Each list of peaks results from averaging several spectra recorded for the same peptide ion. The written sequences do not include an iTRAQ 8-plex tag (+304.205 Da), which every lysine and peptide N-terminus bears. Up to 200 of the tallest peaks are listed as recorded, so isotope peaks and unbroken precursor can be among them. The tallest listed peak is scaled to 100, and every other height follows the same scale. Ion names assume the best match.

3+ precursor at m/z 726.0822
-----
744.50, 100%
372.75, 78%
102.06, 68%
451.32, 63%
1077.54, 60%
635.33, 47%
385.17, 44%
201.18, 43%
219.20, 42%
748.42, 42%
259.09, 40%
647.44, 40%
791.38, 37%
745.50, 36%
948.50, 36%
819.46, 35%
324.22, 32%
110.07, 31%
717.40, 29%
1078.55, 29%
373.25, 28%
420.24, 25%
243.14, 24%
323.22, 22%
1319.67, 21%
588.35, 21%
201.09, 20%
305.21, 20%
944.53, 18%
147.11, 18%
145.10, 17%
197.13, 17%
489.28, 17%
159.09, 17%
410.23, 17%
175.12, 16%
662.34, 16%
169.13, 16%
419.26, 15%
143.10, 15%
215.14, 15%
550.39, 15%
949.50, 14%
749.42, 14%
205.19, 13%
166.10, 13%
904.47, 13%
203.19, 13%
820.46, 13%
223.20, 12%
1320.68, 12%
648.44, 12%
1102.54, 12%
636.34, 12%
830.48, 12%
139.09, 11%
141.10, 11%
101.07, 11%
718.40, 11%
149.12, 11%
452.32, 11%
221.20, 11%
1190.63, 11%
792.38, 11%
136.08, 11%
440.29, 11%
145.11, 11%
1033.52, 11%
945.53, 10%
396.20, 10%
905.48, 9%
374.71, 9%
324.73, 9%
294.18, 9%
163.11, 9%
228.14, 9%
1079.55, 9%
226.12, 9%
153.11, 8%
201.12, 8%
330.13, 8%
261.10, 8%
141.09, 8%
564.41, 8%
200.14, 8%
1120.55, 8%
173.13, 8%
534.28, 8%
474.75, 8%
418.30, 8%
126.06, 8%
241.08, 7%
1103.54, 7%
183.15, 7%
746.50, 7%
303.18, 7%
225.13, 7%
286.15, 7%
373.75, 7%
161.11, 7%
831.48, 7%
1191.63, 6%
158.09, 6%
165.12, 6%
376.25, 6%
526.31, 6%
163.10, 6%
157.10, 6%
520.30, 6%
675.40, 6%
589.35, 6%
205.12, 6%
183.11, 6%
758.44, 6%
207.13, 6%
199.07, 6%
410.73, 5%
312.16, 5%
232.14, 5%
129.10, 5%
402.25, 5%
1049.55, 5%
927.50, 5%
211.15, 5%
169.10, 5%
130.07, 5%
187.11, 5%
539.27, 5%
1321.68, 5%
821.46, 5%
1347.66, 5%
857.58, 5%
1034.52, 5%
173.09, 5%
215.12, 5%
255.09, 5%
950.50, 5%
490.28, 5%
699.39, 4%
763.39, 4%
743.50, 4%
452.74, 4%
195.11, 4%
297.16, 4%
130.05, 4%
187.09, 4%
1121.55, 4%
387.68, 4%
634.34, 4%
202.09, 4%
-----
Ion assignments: {"102.06": "imm. E", "294.18": "int(PPV)", "305.21": "tag ion", "324.22": "y3^2+", "324.73": "y3^2+ M+1", "330.13": "int(AEE)", "372.75": "y4^2+", "373.25": "y4^2+ M+1", "373.75": "y4^2+ M+2", "419.26": "b1", "451.32": "y1", "452.32": "y1 M+1", "520.30": "b2", "550.39": "y2", "635.33": "b3", "636.34": "b3 M+1", "647.44": "y3", "648.44": "y3 M+1", "744.50": "y4", "745.50": "y4 M+1", "746.50": "y4 M+2", "748.42": "b4", "749.42": "b4 M+1", "819.46": "b5", "820.46": "b5 M+1", "821.46": "b5 M+2", "857.58": "y5", "948.50": "b6", "949.50": "b6 M+1", "950.50": "b6 M+2", "1049.55": "a7", "1077.54": "b7", "1078.55": "b7 M+1", "1079.55": "b7 M+2", "1190.63": "b8", "1191.63": "b8 M+1", "1319.67": "b9", "1320.68": "b9 M+1", "1321.68": "b9 M+2"}
Suggested sequence: NTDIAEELELPPVK - 99%
Elemental formula: C83[13C]14H162N22[15N]2O31
Cleavages seen: 13 of 13
Organism: Escherichia coli

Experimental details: The biological material was derived from Escherichia coli. Fragmented by HCD.